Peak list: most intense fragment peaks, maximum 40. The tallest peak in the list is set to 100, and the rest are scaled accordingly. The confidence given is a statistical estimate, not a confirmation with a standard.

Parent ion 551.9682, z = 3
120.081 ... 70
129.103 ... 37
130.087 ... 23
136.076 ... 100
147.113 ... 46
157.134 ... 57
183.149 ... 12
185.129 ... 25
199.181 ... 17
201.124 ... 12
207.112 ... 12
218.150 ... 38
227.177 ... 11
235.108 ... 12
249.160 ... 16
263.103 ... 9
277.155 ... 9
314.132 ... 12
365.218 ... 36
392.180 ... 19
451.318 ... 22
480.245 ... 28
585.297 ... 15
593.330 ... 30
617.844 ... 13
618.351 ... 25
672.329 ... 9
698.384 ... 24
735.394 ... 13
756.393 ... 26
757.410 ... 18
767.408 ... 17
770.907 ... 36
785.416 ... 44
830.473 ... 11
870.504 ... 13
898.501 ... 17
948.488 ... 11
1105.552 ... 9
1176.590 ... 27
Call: IAERLDSLYLDFAK (0.99)
Modifications: none | Chemical formula: C76H120N18O23 | Calculated mass: 1652.8774 Da | Share of listed intensity explained: 76% | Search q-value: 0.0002 | Source protein: Alpha-actinin, sarcomeric (atn-1, Q23158) | Organism: Caenorhabditis elegans | Observed mass: 1652.883 Da | Order not fixed by the main ion series: E3-D6
Annotated peaks: 120.081 -> immonium F | 129.103 -> y1-H2O+ | 130.087 -> y1-NH3+ | 136.076 -> immonium Y | 147.113 -> y1+ | 157.134 -> a2+ | 185.129 -> b2+ | 201.124 -> y2-NH3+ | 218.150 -> y2+ | 235.108 -> int(DF-CO) | 249.160 -> int(LY-CO) | 263.103 -> int(DF) | 277.155 -> int(LY) | 365.218 -> y3+ | 392.180 -> int(YLD) | 480.245 -> y4+ | 593.330 -> y5+ | 698.384 -> b6+ | 756.393 -> y6+ | 767.408 -> b7-H2O+ | 770.907 -> y13++ | 785.416 -> b7+ | 870.504 -> a8+ | 898.501 -> b8+

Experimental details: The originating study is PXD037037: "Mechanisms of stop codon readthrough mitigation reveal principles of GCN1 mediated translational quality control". The study's record names Caenorhabditis elegans and Homo sapiens. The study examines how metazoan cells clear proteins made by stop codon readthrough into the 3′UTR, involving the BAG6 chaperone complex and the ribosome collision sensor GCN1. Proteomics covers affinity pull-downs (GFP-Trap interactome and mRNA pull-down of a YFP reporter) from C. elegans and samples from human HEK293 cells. Peptides were produced with trypsin as the protease. MS instrument: Q Exactive HF | fragmentation: HCD.